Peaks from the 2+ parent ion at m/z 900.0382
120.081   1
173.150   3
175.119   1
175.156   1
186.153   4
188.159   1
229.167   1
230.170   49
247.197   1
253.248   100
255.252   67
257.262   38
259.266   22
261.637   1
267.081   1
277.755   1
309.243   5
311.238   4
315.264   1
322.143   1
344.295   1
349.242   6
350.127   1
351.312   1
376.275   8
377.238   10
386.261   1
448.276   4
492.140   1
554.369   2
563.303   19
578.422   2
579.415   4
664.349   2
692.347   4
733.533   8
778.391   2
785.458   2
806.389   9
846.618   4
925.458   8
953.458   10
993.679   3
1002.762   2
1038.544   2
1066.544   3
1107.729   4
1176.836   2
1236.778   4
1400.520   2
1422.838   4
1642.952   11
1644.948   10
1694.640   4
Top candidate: [+229.1629]-FADENFIK[+229.1629]K[+229.1629], probability 0.99
Modifications: a TMT 6/10/11-plex tag on the N-terminus, a TMT 6/10/11-plex tag on K8 and a TMT 6/10/11-plex tag on K9
Molecular formula: C76[13C]12H138N15[15N]3O21
Monoisotopic mass: 1798.0598 Da
Share of listed intensity explained: 36%
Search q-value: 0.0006
Source protein: Peptidyl-prolyl cis-trans isomerase (KIW84_074055, A0A9D4VQB0)
Location: 90-98
Precursor neutral mass: 1798.062 Da
Annotated peaks: 376.275 [y1]; 733.533 [y2]; 846.618 [y3]; 993.679 [y4]; 1107.729 [y5]; 554.369 [y5++]; 1236.778 [y6]; 1422.838 [y8]; 377.238 [b1]; 448.276 [b2]; 563.303 [b3]; 692.347 [b4]; 806.389 [b5]; 953.458 [b6]; 1066.544 [b7]; 349.242 [a1]; 664.349 [a4]; 778.391 [a5]; 925.458 [a6]; 1038.544 [a7]; 120.081 [F immonium]; 230.170 [tag ion]

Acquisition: Sample origin: Lathyrus oleraceus subsp. oleraceus. The sample: material: seed protein isolate. Enzyme: trypsin. Tandem mass spectra were obtained on Q Exactive.